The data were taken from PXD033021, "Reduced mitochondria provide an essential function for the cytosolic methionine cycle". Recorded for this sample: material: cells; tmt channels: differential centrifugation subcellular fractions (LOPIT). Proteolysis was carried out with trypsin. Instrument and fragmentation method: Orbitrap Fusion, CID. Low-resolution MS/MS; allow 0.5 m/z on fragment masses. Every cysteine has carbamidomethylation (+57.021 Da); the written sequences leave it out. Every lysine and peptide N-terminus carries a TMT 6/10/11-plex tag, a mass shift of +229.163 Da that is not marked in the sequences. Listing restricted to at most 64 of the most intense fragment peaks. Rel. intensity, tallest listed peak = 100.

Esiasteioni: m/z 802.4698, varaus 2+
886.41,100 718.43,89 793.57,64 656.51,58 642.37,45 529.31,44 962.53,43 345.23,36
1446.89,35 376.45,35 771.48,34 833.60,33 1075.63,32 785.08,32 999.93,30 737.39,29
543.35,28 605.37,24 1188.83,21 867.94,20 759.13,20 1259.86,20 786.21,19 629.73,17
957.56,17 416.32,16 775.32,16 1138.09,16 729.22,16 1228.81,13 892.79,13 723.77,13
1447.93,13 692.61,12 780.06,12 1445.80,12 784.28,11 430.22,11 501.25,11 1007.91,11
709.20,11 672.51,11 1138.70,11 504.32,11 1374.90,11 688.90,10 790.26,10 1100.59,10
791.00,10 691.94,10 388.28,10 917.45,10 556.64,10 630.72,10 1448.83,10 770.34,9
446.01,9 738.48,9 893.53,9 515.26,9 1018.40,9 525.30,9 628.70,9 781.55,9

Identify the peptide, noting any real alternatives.
DALLEDLTQK, probability 99%

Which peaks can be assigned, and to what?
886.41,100[b_6] 718.43,89[y_4] 793.57,64[parent-H2O 2+] 656.51,58[n/a] 642.37,45[b_4] 529.31,44[b_3] 962.53,43[y_6] 345.23,36[b_1]
1446.89,35[n/a] 376.45,35[y_1] 771.48,34[b_5] 833.60,33[y_5] 1075.63,32[y_7] 785.08,32[n/a] 999.93,30[n/a] 737.39,29[n/a]
543.35,28[n/a] 605.37,24[y_3] 1188.83,21[y_8] 867.94,20[n/a] 759.13,20[n/a] 1259.86,20[y_9] 786.21,19[n/a] 629.73,17[n/a]
957.56,17[n/a] 416.32,16[b_2] 775.32,16[n/a] 1138.09,16[n/a] 729.22,16[n/a] 1228.81,13[b_9] 892.79,13[n/a] 723.77,13[n/a]
1447.93,13[n/a] 692.61,12[n/a] 780.06,12[n/a] 1445.80,12[n/a] 784.28,11[n/a] 430.22,11[n/a] 501.25,11[a_3] 1007.91,11[n/a]
709.20,11[n/a] 672.51,11[n/a] 1138.70,11[n/a] 504.32,11[y_2] 1374.90,11[n/a] 688.90,10[n/a] 790.26,10[n/a] 1100.59,10[b_8]
791.00,10[n/a] 691.94,10[n/a] 388.28,10[a_2] 917.45,10[n/a] 556.64,10[n/a] 630.72,10[n/a] 1448.83,10[n/a] 770.34,9[n/a]
446.01,9[n/a] 738.48,9[n/a] 893.53,9[n/a] 515.26,9[n/a] 1018.40,9[n/a] 525.30,9[n/a] 628.70,9[n/a] 781.55,9[n/a]

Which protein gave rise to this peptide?
MJ1316 RNA cyclic group end recognition domain-containing protein (PAPYR_4145, A0ABQ8UPW9), residues 345 to 354.

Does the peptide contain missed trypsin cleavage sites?
It has none.

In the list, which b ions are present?
b1, b2, b3, b4, b5, b6, b8 and b9.